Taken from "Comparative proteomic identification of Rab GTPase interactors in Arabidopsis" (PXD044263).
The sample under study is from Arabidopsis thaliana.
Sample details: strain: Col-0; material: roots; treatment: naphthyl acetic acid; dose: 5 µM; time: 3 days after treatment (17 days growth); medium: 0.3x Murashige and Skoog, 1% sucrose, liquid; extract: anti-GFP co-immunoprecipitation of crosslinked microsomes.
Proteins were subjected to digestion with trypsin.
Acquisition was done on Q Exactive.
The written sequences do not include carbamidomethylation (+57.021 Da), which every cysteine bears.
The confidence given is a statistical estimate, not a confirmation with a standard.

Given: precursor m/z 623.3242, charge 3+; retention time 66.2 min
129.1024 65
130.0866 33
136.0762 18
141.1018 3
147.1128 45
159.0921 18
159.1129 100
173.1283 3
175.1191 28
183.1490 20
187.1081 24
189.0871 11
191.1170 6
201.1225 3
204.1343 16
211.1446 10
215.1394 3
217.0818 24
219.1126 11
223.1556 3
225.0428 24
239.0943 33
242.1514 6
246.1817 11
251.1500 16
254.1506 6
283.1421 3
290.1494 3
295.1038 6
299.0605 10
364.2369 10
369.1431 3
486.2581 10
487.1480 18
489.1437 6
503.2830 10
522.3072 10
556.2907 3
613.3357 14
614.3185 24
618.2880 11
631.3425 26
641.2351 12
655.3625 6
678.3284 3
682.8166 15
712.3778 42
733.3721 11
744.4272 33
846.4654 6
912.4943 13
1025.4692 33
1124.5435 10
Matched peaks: 147.1128 is y1+ | 246.1817 is y2+ | 503.2830 is y4+ | 631.3425 is y5+ | 744.4272 is y6+ | 522.3072 is b5+ | 1025.4692 is b9+ | 1124.5435 is b10+ | 129.1024 is y1-H2O+ | 130.0866 is y1-NH3+ | 486.2581 is y4-NH3+ | 613.3357 is y5-H2O+ | 614.3185 is y5-NH3+ | 254.1506 is b3-H2O+ | 364.2369 is internal LLH
Putative peptide: GTLLHLCDDVIQQEVK
Match confidence: 90%
Chemical formula: C80H134N22O27S
Theoretical neutral mass: 1866.9509 Da
Bonds covered: 7 of 15
Precursor neutral mass: 1866.951 Da